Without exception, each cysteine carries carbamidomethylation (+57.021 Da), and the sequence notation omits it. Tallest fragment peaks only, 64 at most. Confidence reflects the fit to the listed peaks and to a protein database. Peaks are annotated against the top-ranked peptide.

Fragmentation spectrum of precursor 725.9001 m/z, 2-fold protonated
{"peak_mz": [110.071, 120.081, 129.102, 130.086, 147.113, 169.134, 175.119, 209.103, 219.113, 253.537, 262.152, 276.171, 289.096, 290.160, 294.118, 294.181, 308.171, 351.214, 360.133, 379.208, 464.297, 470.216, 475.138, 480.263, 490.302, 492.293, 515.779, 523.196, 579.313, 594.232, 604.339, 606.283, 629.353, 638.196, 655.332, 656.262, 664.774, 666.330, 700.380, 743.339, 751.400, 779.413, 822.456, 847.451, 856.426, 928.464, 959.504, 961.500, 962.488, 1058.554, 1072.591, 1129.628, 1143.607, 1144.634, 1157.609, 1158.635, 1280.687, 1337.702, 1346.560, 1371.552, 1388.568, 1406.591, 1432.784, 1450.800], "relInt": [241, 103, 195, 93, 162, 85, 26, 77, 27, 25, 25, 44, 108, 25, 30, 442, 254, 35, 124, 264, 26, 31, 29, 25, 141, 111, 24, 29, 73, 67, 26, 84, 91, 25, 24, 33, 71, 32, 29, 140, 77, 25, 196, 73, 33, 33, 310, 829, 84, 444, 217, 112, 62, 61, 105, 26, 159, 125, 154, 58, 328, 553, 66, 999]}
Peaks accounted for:
- immonium H, 110.071
- immonium F, 120.081
- y1-18, 129.102
- y1-17, 130.086
- y1, 147.113
- internal HA, 209.103
- internal AF, 219.113
- y2-18, 276.171
- b3-18, 290.160
- y2, 294.181
- b3, 308.171
- a4, 351.214
- b4, 379.208
- a5, 464.297
- internal HAFN, 470.216
- y8^2+, 480.263
- y4, 490.302
- b5, 492.293
- b11^2+, 579.313
- y5, 604.339
- b6, 629.353
- b7, 700.380
- y6, 751.400
- y7, 822.456
- b8, 847.451
- y8, 959.504
- b9, 961.500
- b10, 1058.554
- y9, 1072.591
- a11, 1129.628
- b11, 1157.609
- y11, 1280.687
- y12, 1337.702
- precursor, 1450.800
Suggested sequence: IGHALHAFNPVFK (confidence 0.99)
Modifications: none
Theoretical neutral mass: 1449.7881 Da
Mass error: -1.7 ppm
Intensity explained: 71%
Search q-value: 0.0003
Protein: Phytanoyl-CoA dioxygenase (NEMVEDRAFT_v1g164778, A7S038)
Protein's organism: Nematostella vectensis

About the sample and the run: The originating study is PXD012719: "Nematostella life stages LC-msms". The sample comes from Nematostella vectensis. Cleaved with trypsin. Recorded on Q Exactive. Multiply charged fragments may be listed at their singly charged m/z, since the data were charge-deconvoluted.